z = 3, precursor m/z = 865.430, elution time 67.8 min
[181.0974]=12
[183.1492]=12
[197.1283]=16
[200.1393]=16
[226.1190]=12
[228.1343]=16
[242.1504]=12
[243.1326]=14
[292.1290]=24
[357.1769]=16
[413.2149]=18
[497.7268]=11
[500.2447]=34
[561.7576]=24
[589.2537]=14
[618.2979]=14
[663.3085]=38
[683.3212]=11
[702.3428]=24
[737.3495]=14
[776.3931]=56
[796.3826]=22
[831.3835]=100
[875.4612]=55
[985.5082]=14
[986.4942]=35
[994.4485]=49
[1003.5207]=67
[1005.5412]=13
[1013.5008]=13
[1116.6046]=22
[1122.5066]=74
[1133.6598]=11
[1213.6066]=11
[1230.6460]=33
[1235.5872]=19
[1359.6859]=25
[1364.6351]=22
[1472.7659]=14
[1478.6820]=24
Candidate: TERSDLEYQLENIQVLYSHEK (firm, 99%)
Mods: none
Formula: C113H176N30O40
Theoretical neutral mass: 2593.2660 Da
Explained intensity: 88%
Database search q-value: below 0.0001
Taxon: Mus musculus
Measured neutral mass: 2593.268 Da
Assignments: [(200.14, "int(NI-CO)"), (228.13, "int(NI)"), (242.15, "int(QL)"), (243.13, "int(LE)"), (292.13, "int(YQ)"), (357.18, "int(LEN)"), (413.21, "y3"), (497.73, "b8++"), (500.24, "y4"), (561.76, "b9++"), (589.25, "b5"), (618.30, "b10++"), (663.31, "y5"), (702.34, "b6"), (776.39, "y6"), (796.38, "b13++"), (831.38, "b7"), (875.46, "y7"), (985.51, "y8-H2O"), (986.49, "y8-NH3"), (994.45, "b8"), (1003.52, "y8"), (1116.60, "y9"), (1122.51, "b9"), (1230.65, "y10"), (1235.59, "b10"), (1359.69, "y11"), (1364.64, "b11"), (1472.77, "y12"), (1478.68, "b12")]

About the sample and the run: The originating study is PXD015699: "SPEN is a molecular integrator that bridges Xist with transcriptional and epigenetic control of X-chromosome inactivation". Organism(s): Mus musculus. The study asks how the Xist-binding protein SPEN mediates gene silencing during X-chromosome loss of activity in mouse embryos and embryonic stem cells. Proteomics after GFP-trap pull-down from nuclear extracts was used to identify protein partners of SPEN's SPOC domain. Conditions of this sample: material: nuclear extract; extract: GFP-trap immunoprecipitate. Protease for the digest: trypsin. For these measurements the instrument was Q Exactive HF-X and fragmentation was done by HCD.